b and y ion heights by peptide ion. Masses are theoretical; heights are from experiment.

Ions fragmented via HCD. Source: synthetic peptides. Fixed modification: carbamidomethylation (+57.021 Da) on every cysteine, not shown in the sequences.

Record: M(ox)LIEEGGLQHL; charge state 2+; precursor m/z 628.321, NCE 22
{132.1019, 2} (y1)
{261.1267, 54} (b2)
{269.1608, 12} (y2)
{374.2108, 69} (b3)
{397.2194, 8} (y3)
{498.2614, 7} (y9++)
{503.2534, 16} (b4)
{510.3035, 4} (y4)
{562.7739, 17} (b10++)
{567.3250, 9} (y5)
{624.3464, 31} (y6)
{632.2960, 15} (b5)
{689.3174, 3} (b6)
{753.3890, 36} (y7)
{882.4316, 100} (y8)
{987.4816, 4} (b9)
{995.5156, 80} (y9)
{1108.5997, 4} (y10)

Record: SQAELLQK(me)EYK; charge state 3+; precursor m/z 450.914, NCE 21
{216.0979, 18} (b2)
{287.1350, 2} (b3)
{411.7396, 1} (y6++)
{468.2816, 4} (y7++)
{532.8030, 8} (y8++)
{568.3215, 100} (y9++)
{632.3508, 3} (y10++)
{709.3879, 1} (y5)

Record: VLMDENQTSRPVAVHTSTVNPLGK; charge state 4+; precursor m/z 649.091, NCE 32
{147.1128, 18} (y1)
{204.1343, 65} (y2)
{213.1598, 100} (b2)
{317.2183, 4} (y3)
{344.2002, 3} (b3)
{414.2711, 57} (y4)
{527.2880, 38} (y10++)
{528.3140, 20} (y5)
{576.8222, 3} (y11++)
{612.3408, 7} (y12++)
{627.3824, 7} (y6)
{636.3061, 3} (b11++)
{669.3641, 9} (y19+++)
{710.4014, 5} (y14++)
{712.3783, 20} (y20+++)
{728.4301, 14} (y7)
{750.7206, 42} (y21+++)
{794.4008, 91} (y22+++)
{797.4093, 30} (b22+++)
{815.4622, 42} (y8)
{831.9680, 5} (y16++)
{832.0955, 22} (y23+++)
{882.4918, 22} (y17++)
{916.5098, 68} (y9)
{946.5211, 8} (y18++)
{1003.5425, 12} (y19++)
{1053.5687, 22} (y10)
{1068.0638, 8} (y20++)
{1090.5419, 4} (b20++)
{1125.5773, 15} (y21++)
{1152.6372, 3} (y11)
{1191.0975, 3} (y22++)
{1441.7104, 5} (b13)

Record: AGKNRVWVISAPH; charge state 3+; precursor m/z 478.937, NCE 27
{129.0659, 4} (b2)
{156.0768, 45} (y1)
{253.1295, 100} (y2)
{262.6450, 24} (y5++)
{264.1561, 8} (b5++)
{313.6903, 18} (b6++)
{324.1666, 15} (y3)
{406.7299, 50} (b7++)
{411.1987, 70} (y4)
{456.2641, 85} (b8++)
{512.8062, 37} (b9++)
{524.2827, 79} (y5)
{556.3222, 25} (b10++)
{589.8251, 60} (y10++)
{591.8408, 25} (b11++)
{623.3511, 38} (y6)
{626.3733, 13} (b6)
{640.3671, 13} (b12++)
{653.8726, 11} (y11++)
{682.3833, 23} (y12++)
{809.4304, 10} (y7)
{812.4526, 19} (b7)
{911.5210, 22} (b8)

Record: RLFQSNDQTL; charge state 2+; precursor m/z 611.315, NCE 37
{132.1019, 33} (y1)
{233.1496, 25} (y2)
{270.1924, 16} (b2)
{417.2609, 29} (b3)
{431.2143, 9} (b7++)
{545.3195, 45} (b4)
{632.3515, 14} (b5)
{746.3944, 29} (b6)
{861.4213, 100} (b7)
{989.4799, 32} (b8)

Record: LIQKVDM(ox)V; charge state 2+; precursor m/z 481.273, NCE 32
{118.0863, 18} (y1)
{227.1754, 45} (b2)
{265.1216, 17} (y2)
{355.2340, 10} (b3)
{368.1889, 3} (y6++)
{380.1486, 14} (y3)
{424.7310, 6} (y7++)
{479.2170, 9} (y4)
{582.3973, 8} (b5)
{607.3120, 38} (y5)
{697.4243, 16} (b6)
{735.3705, 100} (y6)
{844.4597, 9} (b7)
{848.4546, 29} (y7)

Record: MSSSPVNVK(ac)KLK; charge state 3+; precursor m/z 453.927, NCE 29
{147.1128, 15} (y1)
{219.0798, 9} (b2)
{260.1969, 6} (y2)
{386.2580, 2} (y6++)
{388.2918, 6} (y3)
{393.1439, 2} (b4)
{435.7922, 2} (y7++)
{484.3186, 100} (y8++)
{490.1966, 1} (b5)
{527.8346, 32} (y9++)
{558.3973, 14} (y4)
{571.3506, 20} (y10++)
{614.8666, 47} (y11++)
{657.4658, 9} (y5)
{771.5087, 35} (y6)
{870.5771, 11} (y7)
{967.6299, 25} (y8)
{1054.6619, 6} (y9)

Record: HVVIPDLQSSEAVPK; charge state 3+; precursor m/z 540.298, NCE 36
{147.1128, 11} (y1)
{237.1346, 48} (b2)
{244.1656, 100} (y2)
{273.6736, 3} (b5++)
{331.1870, 1} (b6++)
{336.2030, 49} (b3)
{343.2340, 6} (y3)
{359.1925, 2} (y7++)
{387.7291, 3} (b7++)
{414.2711, 6} (y4)
{449.2871, 86} (b4)
{451.7584, 2} (b8++)
{495.2744, 1} (b9++)
{543.3137, 4} (y5)
{630.3457, 10} (y6)
{661.3668, 76} (b6)
{717.3777, 28} (y7)
{774.4509, 13} (b7)
{845.4363, 6} (y8)
{902.5094, 2} (b8)

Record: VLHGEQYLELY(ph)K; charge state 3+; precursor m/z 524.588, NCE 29
{147.1128, 25} (y1)
{332.6743, 5} (b6++)
{350.2187, 7} (b3)
{373.1802, 4} (y5++)
{390.1425, 52} (y2)
{414.2060, 7} (b7++)
{503.2265, 80} (y3)
{536.2827, 14} (b5)
{632.2691, 91} (y4)
{664.3413, 71} (b6)
{745.3532, 72} (y5)
{827.4046, 100} (b7)
{908.4165, 14} (y6)
{940.4887, 7} (b8)

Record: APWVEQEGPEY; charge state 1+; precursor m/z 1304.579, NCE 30
{169.0972, 27} (b2)
{355.1765, 100} (b3)
{408.1765, 48} (y3)
{454.2449, 55} (b4)
{465.1980, 26} (y4)
{583.2875, 68} (b5)
{711.3461, 54} (b6)
{722.2991, 21} (y6)
{840.3887, 52} (b7)
{897.4101, 25} (b8)

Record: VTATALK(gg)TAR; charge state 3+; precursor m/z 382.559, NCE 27
{175.1190, 19} (y1)
{201.1234, 32} (b2)
{246.1561, 20} (y2)
{272.1605, 1} (b3)
{295.1745, 11} (y4++)
{347.2037, 93} (y3)
{351.7165, 33} (y5++)
{373.2082, 3} (b4)
{387.2350, 22} (y6++)
{400.2372, 5} (b7++)
{437.7589, 34} (y7++)
{444.2453, 5} (b5)
{473.2774, 12} (y8++)
{486.2797, 8} (b9++)
{523.8013, 8} (y9++)
{557.3293, 2} (b6)
{589.3416, 100} (y4)
{702.4257, 75} (y5)
{773.4628, 79} (y6)
{799.4672, 1} (b7)
{874.5105, 52} (y7)
{945.5476, 2} (y8)

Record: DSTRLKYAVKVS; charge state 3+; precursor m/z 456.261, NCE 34
{106.0499, 64} (y1)
{203.0663, 24} (b2)
{205.1183, 29} (y2)
{230.6112, 6} (b4++)
{333.2133, 53} (y3)
{333.6947, 16} (y6++)
{351.2007, 7} (b6++)
{397.7422, 2} (y7++)
{432.2816, 38} (y4)
{432.7323, 43} (b7++)
{460.2150, 67} (b4)
{468.2509, 31} (b8++)
{503.3188, 53} (y5)
{517.7851, 24} (b9++)
{532.3348, 5} (y9++)
{573.2991, 42} (b5)
{581.8326, 72} (b10++)
{582.8586, 30} (y10++)
{626.3746, 7} (y11++)
{631.3668, 23} (b11++)
{666.3821, 33} (y6)
{701.3940, 100} (b6)
{864.4574, 7} (b7)
{935.4945, 21} (b8)
{1034.5629, 38} (b9)

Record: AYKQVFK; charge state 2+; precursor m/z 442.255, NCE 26
{147.1128, 34} (y1)
{235.1077, 18} (b2)
{294.1812, 29} (y2)
{325.2052, 33} (y5++)
{363.2027, 4} (b3)
{393.2496, 13} (y3)
{406.7369, 56} (y6++)
{491.2613, 11} (b4)
{521.3082, 34} (y4)
{590.3297, 18} (b5)
{649.4032, 100} (y5)
{737.3981, 12} (b6)
{812.4665, 12} (y6)

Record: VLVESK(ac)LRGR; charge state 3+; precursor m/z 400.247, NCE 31
{175.1190, 2} (y1)
{213.1598, 10} (b2)
{232.1404, 3} (y2)
{336.2192, 1} (y5++)
{379.7352, 21} (y6++)
{444.2565, 25} (y7++)
{484.3004, 6} (b8++)
{493.7907, 100} (y8++)
{550.3328, 36} (y9++)
{758.4631, 2} (y6)
{887.5057, 1} (y7)